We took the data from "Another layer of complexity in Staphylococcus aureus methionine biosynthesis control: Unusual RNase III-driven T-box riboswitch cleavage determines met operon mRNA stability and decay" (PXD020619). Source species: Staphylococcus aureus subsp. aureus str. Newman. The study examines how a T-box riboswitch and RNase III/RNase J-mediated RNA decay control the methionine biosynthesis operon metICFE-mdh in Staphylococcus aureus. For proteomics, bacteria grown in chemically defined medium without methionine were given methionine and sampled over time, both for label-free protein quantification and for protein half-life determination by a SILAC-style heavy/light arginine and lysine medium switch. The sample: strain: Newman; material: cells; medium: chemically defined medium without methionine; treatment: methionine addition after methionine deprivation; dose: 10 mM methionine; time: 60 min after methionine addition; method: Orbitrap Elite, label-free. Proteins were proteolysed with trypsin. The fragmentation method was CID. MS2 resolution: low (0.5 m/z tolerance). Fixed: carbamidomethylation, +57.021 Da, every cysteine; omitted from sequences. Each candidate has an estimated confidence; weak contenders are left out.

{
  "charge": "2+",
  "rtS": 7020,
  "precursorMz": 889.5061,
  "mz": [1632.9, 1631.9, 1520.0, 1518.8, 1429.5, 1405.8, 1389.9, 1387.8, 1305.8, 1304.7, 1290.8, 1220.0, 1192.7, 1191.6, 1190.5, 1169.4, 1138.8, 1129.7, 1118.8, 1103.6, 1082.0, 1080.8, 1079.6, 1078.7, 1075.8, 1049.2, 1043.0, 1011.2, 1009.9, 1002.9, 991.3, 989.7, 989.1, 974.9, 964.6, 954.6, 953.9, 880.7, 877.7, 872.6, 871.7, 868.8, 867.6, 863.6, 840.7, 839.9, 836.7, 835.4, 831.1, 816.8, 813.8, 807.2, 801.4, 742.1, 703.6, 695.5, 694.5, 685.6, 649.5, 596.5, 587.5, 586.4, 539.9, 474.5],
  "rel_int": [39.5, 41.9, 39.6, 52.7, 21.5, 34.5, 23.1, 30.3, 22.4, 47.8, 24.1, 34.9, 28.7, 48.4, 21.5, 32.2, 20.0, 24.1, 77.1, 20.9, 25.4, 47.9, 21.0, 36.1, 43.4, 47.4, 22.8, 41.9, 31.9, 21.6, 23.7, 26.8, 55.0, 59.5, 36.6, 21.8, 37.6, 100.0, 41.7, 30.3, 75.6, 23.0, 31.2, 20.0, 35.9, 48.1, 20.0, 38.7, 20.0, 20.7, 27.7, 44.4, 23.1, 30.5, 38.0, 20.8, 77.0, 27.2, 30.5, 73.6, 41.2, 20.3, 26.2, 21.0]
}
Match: SIRYESVENLLTLIK
Chance of being right: 99%
Chemical formula: C80H136N20O25; Precursor mass error: -0.5 ppm; Explained intensity: 37%; Cleavages seen: 9 of 14; Organism: Staphylococcus aureus
Peaks accounted for: {"precursor-H2O²⁺": 880.7, "b10²⁺": 596.5, "b13": 1518.8, "b10": 1191.6, "b11": 1304.7, "b14": 1631.9, "y5": 587.5, "b13 M+1": 1520.0, "b14 M+1": 1632.9, "b7": 835.4, "b12²⁺": 703.6, "b8": 964.6, "b9": 1078.7, "b12": 1405.8, "b5": 649.5, "b12-H2O": 1387.8, "b10 M+1": 1192.7, "b9²⁺": 539.9, "y10": 1129.7, "b11 M+1": 1305.8, "b9 M+1": 1079.6}